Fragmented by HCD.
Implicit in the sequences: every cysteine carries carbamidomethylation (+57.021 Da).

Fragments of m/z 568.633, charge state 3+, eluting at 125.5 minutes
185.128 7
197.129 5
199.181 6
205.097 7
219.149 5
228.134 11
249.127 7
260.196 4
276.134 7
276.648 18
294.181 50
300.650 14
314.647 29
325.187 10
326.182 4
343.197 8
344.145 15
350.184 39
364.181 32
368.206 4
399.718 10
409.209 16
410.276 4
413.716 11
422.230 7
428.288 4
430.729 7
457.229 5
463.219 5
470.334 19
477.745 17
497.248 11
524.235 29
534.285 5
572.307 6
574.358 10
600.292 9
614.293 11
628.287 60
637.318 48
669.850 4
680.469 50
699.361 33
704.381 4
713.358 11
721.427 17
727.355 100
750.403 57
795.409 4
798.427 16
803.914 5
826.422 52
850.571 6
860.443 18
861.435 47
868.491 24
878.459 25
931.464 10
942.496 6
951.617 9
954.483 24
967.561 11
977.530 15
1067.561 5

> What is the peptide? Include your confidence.
PNREMVVQLLDDFK
How sure: 0.99

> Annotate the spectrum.
727.355 = b6, 628.287 = b5, 750.403 = y6, 826.422 = b7, 294.181 = y2, 637.318 = y5, 861.435 = y7-NH3, 699.361 = a6, 364.181 = b6++, 524.235 = y4, 314.647 = b5++, 878.459 = y7, 954.483 = b8, 860.443 = y7-H2O, 477.745 = b8++, 409.209 = y3, 798.427 = a7, 977.530 = y8, 344.145 = internal LDD, 413.716 = b7++, 228.134 = internal VQ, 497.248 = b4, 600.292 = a5, 249.127 = b4++, 430.729 = y7-H2O++, 1067.561 = b9, 534.285 = b9++, 457.229 = internal LLDD, 803.914 = y13++, 368.206 = b3, 795.409 = y13-NH3++

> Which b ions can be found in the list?
b3, b4, b5, b6, b7, b8 and b9.

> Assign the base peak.
m/z 727.355: b6, the first 6 residues (PNREMV), charge 1+.

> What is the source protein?
SRSF protein kinase 1 (SRPK1, Q96SB4), residues 139 to 152.